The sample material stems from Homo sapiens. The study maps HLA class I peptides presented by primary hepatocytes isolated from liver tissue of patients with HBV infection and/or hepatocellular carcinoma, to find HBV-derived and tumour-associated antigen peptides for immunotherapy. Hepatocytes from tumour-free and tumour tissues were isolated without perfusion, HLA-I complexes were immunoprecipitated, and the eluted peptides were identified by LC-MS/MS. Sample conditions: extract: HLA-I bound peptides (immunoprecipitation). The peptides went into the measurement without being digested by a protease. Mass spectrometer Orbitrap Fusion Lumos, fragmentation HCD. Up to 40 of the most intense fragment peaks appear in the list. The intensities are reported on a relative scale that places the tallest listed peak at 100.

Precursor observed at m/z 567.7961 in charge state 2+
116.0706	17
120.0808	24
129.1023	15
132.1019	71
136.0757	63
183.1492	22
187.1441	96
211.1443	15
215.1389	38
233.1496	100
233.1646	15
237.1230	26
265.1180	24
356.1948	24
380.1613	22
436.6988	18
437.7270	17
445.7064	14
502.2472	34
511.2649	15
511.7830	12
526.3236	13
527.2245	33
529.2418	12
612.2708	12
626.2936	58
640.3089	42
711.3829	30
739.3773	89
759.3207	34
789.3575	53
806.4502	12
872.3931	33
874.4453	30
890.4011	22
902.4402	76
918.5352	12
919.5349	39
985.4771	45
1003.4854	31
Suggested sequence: LPYHEVYTI
Posterior probability: 0.99
Precursor mass error: +1.7 ppm
Share of listed intensity explained: 68%
Cleavages seen: 6 of 8
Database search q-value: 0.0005
Order not fixed by the main ion series: L1-P2, Y3-H4
Fragment assignments:
132.10 → y1
233.15 → y2
211.14 → b2
511.26 → b4
640.31 → b5
739.38 → b6
902.44 → b7
1003.49 → b8
502.25 → b8(2+)
215.14 → y2-H2O
356.19 → b3-H2O
985.48 → b8-H2O
183.15 → a2
711.38 → a6
874.45 → a7
237.12 → int YT-CO
265.12 → int YT
527.22 → int PYHE
529.24 → int YHEV
626.29 → int PYHEV
789.36 → int PYHEVY
136.08 → Imm-Y